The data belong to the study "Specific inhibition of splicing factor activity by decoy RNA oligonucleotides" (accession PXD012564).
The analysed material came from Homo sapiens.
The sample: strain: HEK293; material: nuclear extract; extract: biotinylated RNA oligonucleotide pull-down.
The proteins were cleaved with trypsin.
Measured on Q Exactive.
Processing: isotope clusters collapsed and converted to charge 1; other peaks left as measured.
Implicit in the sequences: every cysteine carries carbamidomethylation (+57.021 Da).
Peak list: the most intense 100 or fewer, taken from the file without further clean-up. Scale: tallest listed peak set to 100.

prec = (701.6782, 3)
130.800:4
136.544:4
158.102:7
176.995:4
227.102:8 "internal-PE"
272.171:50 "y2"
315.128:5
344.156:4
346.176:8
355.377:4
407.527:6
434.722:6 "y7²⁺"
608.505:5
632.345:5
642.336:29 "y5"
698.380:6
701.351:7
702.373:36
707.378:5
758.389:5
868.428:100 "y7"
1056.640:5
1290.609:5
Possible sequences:
1. YLCLLASDAEVPEPCLPR, probability 60%
2. none of these, probability 40%